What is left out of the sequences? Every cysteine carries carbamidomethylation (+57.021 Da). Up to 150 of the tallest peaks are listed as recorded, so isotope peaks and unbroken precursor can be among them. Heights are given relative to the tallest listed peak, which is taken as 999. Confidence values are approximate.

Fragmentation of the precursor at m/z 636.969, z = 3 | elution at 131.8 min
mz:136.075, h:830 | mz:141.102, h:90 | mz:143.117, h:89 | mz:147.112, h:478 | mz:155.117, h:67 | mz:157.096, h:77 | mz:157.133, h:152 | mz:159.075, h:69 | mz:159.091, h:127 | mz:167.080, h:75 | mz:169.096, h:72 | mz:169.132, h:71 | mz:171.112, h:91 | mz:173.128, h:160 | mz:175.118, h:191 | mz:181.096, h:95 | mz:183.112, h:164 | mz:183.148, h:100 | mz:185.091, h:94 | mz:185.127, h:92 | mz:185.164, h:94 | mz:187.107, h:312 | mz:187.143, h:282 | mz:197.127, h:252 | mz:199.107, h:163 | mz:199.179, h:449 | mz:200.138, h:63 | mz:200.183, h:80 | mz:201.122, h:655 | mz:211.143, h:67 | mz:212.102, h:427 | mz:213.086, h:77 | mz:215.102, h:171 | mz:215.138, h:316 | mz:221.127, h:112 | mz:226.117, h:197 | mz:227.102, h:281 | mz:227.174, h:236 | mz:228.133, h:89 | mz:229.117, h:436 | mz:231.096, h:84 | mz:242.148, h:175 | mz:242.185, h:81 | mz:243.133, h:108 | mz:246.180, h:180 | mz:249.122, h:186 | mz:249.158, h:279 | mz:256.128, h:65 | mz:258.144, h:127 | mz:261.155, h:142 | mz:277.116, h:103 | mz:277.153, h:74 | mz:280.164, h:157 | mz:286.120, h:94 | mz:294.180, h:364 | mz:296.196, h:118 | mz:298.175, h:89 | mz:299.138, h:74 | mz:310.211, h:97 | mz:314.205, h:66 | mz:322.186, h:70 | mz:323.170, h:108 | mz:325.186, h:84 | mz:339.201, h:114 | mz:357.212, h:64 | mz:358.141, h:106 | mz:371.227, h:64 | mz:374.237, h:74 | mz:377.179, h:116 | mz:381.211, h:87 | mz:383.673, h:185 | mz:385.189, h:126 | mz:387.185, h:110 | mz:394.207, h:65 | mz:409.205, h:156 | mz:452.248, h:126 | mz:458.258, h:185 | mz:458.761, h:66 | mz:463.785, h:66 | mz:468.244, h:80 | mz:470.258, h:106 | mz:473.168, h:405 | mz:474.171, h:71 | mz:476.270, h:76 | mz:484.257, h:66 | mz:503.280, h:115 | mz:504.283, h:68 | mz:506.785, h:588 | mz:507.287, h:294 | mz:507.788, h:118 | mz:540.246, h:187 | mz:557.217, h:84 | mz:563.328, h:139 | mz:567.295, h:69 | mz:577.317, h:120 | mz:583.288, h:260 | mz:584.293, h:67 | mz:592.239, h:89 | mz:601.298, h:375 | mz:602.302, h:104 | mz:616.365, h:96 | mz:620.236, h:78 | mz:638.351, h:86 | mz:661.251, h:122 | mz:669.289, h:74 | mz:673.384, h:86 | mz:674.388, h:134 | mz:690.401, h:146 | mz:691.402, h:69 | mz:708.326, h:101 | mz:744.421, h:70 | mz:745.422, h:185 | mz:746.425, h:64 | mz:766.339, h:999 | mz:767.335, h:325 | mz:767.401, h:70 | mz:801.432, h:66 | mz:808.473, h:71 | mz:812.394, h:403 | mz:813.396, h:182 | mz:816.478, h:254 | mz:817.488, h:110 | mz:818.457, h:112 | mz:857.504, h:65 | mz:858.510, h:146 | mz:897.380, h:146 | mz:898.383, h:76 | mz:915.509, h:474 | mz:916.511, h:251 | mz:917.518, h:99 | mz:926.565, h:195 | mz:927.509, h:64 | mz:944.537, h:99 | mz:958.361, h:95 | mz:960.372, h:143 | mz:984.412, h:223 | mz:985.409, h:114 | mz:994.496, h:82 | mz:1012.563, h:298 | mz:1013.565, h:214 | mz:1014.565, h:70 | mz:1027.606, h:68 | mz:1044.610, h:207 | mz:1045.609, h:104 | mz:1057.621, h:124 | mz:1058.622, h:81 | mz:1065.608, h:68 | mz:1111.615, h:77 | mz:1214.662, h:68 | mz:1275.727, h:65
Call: MPTVTAPNLSMPEMDFK
Match probability: 50%
Runners-up: MPTVTAPNISMPEMDFK [50%]
Observed mass: 1907.885 Da
Peak identities (first sequence):
147.11	y1
277.15	y2-NH3
280.16	internal PTV-H2O
294.18	y2
298.18	internal PTV
325.19	internal PNL
358.14	internal MPE
383.67	y6^2
409.21	y3
470.26	internal PTVTA
473.17	internal PEMD
474.17	internal PEMD iso1
540.25	y4
583.29	b6-H2O
584.29	b6-H2O iso1
601.30	b6
602.30	b6 iso1
620.24	internal PEMDF
669.29	y5
766.34	y6
812.39	b8
813.40	b8 iso1
897.38	y7
898.38	y7 iso1
984.41	y8
985.41	y8 iso1
994.50	b10-H2O

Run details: The material is from Sparus aurata. Experimental condition: material: skin mucus; treatment: hypoxia. Protease for the digest: trypsin. The instrument used was Q Exactive.